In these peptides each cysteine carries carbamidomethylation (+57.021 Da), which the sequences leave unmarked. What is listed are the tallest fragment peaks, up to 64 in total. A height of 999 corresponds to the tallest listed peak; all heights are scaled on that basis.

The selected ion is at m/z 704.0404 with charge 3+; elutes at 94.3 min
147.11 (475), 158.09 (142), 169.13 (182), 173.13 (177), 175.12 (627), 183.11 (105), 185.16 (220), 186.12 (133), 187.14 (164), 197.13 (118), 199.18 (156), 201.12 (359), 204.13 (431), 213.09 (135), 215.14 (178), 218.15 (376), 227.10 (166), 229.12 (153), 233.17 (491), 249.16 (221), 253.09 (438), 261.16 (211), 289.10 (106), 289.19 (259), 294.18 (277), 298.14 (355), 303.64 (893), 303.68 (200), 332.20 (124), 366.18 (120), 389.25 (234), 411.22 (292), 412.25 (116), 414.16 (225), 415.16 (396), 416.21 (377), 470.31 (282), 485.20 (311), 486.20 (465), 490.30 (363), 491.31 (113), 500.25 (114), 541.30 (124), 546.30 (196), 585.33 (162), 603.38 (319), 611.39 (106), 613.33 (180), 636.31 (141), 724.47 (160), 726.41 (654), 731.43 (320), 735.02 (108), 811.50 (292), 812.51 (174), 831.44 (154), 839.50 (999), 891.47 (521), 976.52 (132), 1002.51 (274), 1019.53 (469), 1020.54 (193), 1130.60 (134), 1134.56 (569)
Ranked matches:
1. DLRDLLLHDQCQITTLR 0.99
Calculated monoisotopic mass: 2109.1001 Da
Precursor mass error: -0.3 ppm
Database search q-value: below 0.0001
Order not fixed by the main ion series: D1-L2, R3-D4, T15-L16
Fragment annotation: {"y1-NH3+": 158.09, "y1+": 175.12, "y3-H2O++": 186.12, "a2+": 201.12, "b2+": 229.12, "int(LHD)": 366.18, "y3+": 389.25, "y4+": 490.30, "b4+": 500.25, "b9++": 546.30, "y5+": 603.38, "b5+": 613.33, "y10++": 636.31, "b6+": 726.41, "y6+": 731.43, "b7+": 839.50, "y7+": 891.47, "y8-NH3+": 1002.51, "y8+": 1019.53, "y9+": 1134.56}

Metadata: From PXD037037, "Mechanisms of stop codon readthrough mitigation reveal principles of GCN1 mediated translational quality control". Species in the dataset: Caenorhabditis elegans and Homo sapiens. Cleaved with trypsin. Spectra were acquired by HCD fragmentation; the instrument was Q Exactive HF.